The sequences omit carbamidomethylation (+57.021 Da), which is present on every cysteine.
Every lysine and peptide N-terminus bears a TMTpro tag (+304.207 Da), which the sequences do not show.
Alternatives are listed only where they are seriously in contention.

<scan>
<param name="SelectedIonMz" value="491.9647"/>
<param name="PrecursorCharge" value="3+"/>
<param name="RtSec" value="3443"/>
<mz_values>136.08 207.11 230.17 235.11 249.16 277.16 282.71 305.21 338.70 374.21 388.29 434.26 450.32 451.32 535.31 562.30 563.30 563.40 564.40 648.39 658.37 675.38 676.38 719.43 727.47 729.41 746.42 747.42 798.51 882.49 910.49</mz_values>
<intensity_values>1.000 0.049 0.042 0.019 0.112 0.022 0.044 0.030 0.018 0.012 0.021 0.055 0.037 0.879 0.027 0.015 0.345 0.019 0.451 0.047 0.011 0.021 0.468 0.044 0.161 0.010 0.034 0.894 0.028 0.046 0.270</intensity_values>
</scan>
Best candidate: EELAYLK 99%
Chemical formula: C56[13C]14H114N10[15N]4O19
Theoretical neutral mass: 1472.8736 Da
Mass error: -0.9 ppm
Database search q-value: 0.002
Neutral mass: 1472.872 Da
Order not fixed by the main ion series: none
Peak annotations: 136.08: immonium Y, 207.11: int AY-CO, 235.11: int AY, 249.16: int YL-CO, 277.16: int YL, 282.71: y2++, 305.21: intact tag, 434.26: b1, 451.32: y1, 535.31: a2, 563.30: b2, 564.40: y2, 648.39: a3, 658.37: b3-H2O, 676.38: b3, 719.43: a4, 727.47: y3, 729.41: b4-H2O, 747.42: b4, 798.51: y4, 882.49: a5, 910.49: b5

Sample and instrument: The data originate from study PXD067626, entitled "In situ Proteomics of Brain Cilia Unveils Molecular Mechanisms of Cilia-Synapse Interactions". The sample was prepared from Mus musculus. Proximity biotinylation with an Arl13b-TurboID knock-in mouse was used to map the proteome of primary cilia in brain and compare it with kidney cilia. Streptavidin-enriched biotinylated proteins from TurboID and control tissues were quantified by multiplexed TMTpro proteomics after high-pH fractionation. Conditions of this sample: extract: streptavidin-enriched biotinylated proteins; fraction: fraction 6. Digest: trypsin. Fragmentation technique: HCD.